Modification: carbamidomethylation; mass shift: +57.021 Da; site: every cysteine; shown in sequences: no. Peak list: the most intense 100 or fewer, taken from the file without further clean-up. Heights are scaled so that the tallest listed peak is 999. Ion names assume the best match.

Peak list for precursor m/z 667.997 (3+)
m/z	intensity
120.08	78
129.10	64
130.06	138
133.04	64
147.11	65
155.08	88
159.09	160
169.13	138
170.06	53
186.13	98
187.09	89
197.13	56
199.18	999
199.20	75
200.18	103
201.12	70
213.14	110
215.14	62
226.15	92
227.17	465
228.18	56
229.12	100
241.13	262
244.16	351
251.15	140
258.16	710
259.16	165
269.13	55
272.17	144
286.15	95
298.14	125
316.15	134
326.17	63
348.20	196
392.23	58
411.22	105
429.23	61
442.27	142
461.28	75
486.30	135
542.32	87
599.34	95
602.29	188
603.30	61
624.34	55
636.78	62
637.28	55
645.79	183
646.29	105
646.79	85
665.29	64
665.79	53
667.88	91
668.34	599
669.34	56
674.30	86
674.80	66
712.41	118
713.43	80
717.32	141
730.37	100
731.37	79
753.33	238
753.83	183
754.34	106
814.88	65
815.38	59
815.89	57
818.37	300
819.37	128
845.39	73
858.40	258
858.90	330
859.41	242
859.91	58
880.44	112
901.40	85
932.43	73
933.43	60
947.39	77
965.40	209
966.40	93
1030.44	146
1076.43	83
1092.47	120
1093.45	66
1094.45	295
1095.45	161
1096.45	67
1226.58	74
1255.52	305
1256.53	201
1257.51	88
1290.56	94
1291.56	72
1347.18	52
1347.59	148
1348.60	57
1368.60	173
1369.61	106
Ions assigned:
m/z 147.11: y1
m/z 244.16: y2
m/z 442.27: y4
m/z 602.29: y5
m/z 717.32: y6
m/z 818.37: y7
m/z 965.40: y8
m/z 1094.45: y9
m/z 1290.56: y11
m/z 645.79: y11 2+
m/z 1347.59: y12
m/z 674.30: y12 2+
m/z 227.17: b2
m/z 542.32: b5
m/z 712.41: b7
m/z 129.10: y1-H2O
m/z 226.15: y2-H2O
m/z 901.40: y8-CH4SO
m/z 947.39: y8-H2O
m/z 1030.44: y9-CH4SO
m/z 1076.43: y9-H2O
m/z 1226.58: y11-CH4SO
m/z 636.78: y11-H2O 2+
m/z 665.29: y12-H2O 2+
m/z 199.18: a2
m/z 298.14: int(IDS-H2O)
m/z 316.15: int(IDS)
m/z 326.17: int(PVE)
m/z 429.23: int(IIDS)
m/z 133.04: C(cam) immonium
m/z 200.18: a2 13C
m/z 228.18: b2 13C
m/z 603.30: y5 13C
m/z 637.28: y11-H2O 2+ 13C
m/z 646.29: y11 2+ 13C
m/z 646.79: y11 2+ 13C2
m/z 674.80: y12 2+ 13C
m/z 819.37: y7 13C
m/z 966.40: y8 13C
m/z 1095.45: y9 13C
m/z 1096.45: y9 13C2
m/z 1291.56: y11 13C
m/z 1348.60: y12 13C
Best match: LIIDSLGPVEM(ox)TDCPTPK (90%)
Mods: oxidation on M11 | Molecular formula: C86H144N20O30S2 | Intensity explained: 45% | Cleavages seen: 12 of 17 | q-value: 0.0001 | Source protein: Laminin subunit alpha lam-3 (lam-3, G5ECE3) | Organism: Caenorhabditis elegans

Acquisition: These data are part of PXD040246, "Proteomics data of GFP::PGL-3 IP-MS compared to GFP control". Sample origin: Caenorhabditis elegans. The peptides result from digestion with trypsin. For these measurements the instrument was Orbitrap Exploris 480 and fragmentation was done by HCD.